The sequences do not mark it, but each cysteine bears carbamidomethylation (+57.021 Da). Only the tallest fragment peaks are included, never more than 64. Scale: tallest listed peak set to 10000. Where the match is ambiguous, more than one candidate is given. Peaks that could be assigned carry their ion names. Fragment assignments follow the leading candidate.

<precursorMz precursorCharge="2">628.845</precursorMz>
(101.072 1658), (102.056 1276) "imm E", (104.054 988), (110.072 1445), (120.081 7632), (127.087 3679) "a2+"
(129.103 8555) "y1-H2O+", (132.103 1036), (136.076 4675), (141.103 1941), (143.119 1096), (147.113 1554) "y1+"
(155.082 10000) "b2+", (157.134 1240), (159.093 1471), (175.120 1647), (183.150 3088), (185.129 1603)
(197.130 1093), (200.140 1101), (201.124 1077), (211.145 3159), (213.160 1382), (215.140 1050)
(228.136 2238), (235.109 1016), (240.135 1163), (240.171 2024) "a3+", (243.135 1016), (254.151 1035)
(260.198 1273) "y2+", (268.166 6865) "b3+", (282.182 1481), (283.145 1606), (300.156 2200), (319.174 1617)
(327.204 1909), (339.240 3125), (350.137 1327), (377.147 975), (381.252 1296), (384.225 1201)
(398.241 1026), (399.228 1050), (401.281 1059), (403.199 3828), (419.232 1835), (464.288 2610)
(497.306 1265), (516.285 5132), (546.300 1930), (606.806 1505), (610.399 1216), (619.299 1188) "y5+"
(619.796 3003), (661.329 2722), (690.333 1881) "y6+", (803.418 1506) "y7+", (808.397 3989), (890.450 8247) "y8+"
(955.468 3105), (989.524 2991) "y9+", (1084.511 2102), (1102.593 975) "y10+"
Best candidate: GPLVSLAEDDLK - 0.99
Intensity explained: 34%; Bonds covered: 8 of 11; Protein's organism: Nematostella vectensis; Order not fixed by the main ion series: G1-P2, E8-D10

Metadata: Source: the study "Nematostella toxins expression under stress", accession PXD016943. The sample derives from Nematostella vectensis. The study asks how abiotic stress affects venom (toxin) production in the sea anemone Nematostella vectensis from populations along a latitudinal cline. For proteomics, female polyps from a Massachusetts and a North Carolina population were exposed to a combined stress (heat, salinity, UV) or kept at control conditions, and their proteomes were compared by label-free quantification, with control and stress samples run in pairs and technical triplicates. Experimental condition: material: whole polyps (3 females pooled); strain: North Carolina population; treatment: control (20 °C, normal conditions). The protease here was trypsin. Acquired on Q Exactive with HCD.